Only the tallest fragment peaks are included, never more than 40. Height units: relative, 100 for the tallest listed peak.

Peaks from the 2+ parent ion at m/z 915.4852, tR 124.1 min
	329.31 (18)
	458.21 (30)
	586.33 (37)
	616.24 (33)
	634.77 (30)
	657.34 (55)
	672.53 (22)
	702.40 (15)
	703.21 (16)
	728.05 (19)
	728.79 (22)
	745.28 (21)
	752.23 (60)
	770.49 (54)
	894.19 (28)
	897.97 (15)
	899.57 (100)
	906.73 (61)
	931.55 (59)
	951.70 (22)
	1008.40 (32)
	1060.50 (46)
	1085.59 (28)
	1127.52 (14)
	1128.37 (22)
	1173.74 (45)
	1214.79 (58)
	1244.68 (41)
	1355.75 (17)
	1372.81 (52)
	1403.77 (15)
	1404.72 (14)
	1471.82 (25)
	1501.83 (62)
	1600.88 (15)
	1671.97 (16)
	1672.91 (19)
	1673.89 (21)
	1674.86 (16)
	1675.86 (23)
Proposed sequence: [+229.1629]-VEQAIEWEQEIAR (prob. 99%)
Chemical formula: C78[13C]4H129N20[15N]O26
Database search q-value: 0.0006
Protein: Eukaryotic translation initiation factor 2A (PAPYR_1097, A0ABQ8UXZ4)
Position in protein: 768-780
Species: Paratrimastix pyriformis
Measured neutral mass: 1828.956 Da
Fragment matches:
| m/z | ion |
|---|---|
| 329.31 | b1 |
| 458.21 | b2 |
| 586.33 | b3 |
| 616.24 | y5 |
| 657.34 | b4 |
| 745.28 | y6 |
| 770.49 | b5 |
| 899.57 | b6 |
| 906.73 | p-H2O^2+ |
| 931.55 | y7 |
| 1060.50 | y8 |
| 1085.59 | b7 |
| 1173.74 | y9 |
| 1214.79 | b8 |
| 1244.68 | y10 |
| 1355.75 | y11-NH3 |
| 1372.81 | y11 |
| 1471.82 | b10 |
| 1501.83 | y12 |

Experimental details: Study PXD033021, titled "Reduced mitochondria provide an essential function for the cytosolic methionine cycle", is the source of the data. Sample organism: Paratrimastix pyriformis. The sample: material: cells; tmt channels: differential centrifugation subcellular fractions (LOPIT). Proteins were proteolysed with trypsin. Peptides were fragmented with CID and the spectra were recorded on Orbitrap Fusion. Fragment tolerance: 0.5 m/z.